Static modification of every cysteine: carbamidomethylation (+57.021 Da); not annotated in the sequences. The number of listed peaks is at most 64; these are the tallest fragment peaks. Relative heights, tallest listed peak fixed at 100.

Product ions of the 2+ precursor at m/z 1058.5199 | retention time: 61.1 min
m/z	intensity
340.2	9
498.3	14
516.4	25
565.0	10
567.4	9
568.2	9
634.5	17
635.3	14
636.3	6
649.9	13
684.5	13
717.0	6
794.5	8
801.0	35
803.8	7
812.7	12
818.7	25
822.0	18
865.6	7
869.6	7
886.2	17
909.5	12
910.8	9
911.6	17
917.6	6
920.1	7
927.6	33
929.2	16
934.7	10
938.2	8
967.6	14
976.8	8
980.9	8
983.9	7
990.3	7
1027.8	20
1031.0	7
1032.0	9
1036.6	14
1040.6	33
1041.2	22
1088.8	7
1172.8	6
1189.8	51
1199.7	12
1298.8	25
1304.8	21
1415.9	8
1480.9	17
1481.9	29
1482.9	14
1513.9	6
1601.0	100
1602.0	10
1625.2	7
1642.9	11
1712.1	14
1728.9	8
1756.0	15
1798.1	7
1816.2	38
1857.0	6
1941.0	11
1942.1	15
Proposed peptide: HYSQPAQDTGNVTNEITIK - confident, 99%
Chemical formula: C90H142N26O33
Theoretical neutral mass: 2115.0233 Da
Error: +0.9 ppm
Intensity explained: 61%
Bonds covered: 13 of 18
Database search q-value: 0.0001
From protein: Transcriptional regulatory protein WalR (walR, A6QD57)
Protein's organism: Staphylococcus aureus
Order not fixed by the main ion series: S3-Q4, P5-A6, G10-N11, T13-N14, I18-K19
Explained peaks:
498.3 b4-H2O
516.4 b4
684.5 b6
717.0 y13++
794.5 b7-H2O
801.0 y15++
812.7 b7
818.7 y7
822.0 b15++
869.6 b16-H2O++
909.5 b8-H2O
917.6 y8
920.1 b17-H2O++
927.6 b8
929.2 b17++
990.3 y18++
1088.8 y10
1172.8 y11-NH3
1189.8 y11
1199.7 b11
1298.8 b12
1304.8 y12
1415.9 y13-NH3
1513.9 b14
1601.0 y15
1602.0 y15 isotope
1642.9 b15
1712.1 y16-NH3
1756.0 b16
1798.1 y17-H2O
1816.2 y17
1857.0 b17
1942.1 a18

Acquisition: The biological source of the sample is Staphylococcus aureus subsp. aureus str. Newman. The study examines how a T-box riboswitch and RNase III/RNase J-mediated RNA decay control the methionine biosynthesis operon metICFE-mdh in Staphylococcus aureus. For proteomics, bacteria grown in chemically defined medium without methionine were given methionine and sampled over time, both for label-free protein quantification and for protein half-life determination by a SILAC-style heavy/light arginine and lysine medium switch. Digestion was done with trypsin. Fragmentation technique: CID. Fragment masses are of low resolution, good to about 0.5 m/z.